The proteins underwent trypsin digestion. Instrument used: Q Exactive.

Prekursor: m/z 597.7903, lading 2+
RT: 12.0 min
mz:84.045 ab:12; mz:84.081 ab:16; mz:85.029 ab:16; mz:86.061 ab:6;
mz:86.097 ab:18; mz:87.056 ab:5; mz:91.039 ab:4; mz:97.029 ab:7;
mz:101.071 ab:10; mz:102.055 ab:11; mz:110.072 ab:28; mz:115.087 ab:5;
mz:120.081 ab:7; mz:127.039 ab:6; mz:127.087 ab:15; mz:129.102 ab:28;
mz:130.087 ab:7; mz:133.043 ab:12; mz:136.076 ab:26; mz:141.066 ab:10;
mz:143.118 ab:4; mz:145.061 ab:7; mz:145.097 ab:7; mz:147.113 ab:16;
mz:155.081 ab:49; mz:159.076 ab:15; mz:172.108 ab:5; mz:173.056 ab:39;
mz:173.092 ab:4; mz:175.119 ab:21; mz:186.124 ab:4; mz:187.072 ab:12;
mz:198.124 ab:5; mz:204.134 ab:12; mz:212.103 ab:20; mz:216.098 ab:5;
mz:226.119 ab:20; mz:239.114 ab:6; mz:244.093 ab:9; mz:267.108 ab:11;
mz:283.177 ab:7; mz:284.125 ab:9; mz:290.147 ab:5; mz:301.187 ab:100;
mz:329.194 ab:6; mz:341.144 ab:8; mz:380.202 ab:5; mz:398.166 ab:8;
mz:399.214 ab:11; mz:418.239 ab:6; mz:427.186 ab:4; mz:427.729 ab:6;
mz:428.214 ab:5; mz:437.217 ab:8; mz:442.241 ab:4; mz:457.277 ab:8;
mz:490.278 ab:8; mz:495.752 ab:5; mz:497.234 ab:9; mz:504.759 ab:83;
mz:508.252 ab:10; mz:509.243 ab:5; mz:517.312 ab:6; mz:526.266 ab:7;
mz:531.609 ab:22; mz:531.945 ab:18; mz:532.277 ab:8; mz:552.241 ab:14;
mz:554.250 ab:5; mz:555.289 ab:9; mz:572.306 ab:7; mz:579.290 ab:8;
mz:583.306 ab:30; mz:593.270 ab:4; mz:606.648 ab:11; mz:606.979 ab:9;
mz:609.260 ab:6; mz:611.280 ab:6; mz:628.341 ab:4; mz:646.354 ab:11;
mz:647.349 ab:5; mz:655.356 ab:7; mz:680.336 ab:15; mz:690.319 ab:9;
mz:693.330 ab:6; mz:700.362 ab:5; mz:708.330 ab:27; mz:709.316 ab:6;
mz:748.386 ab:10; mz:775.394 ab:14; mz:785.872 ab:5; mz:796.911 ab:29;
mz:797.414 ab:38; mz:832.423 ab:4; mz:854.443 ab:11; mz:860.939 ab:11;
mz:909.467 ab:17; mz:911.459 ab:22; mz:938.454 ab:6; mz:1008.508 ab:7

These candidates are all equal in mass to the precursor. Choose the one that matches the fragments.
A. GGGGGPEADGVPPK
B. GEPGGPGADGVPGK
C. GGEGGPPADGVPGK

B
Matched b and y fragment ions: 2 for A, 17 for B and 7 for C.

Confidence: confident, 99%
Matched peaks: immonium E-H2O 84.045, immonium K-NH3 84.081, immonium E 102.055, y1-H2O 129.102, y1-NH3 130.087, y1 147.113, a2 159.076, y2-H2O 186.124, b2 187.072, y2 204.134, int. PGG 212.103, int. PGA 226.119, int. GAD 244.093, y3-H2O 283.177, b3 284.125, y3 301.187, b4 341.144, b5 398.166, y9(2+) 399.214, int. PGGPGA 437.217, y5 457.277, y12-H2O(2+) 495.752, int. PGADGV 497.234, y12(2+) 504.759, b7 552.241, y6 572.306, y8 700.362, y9 797.414, y10 854.443, y11 911.459, y12 1008.508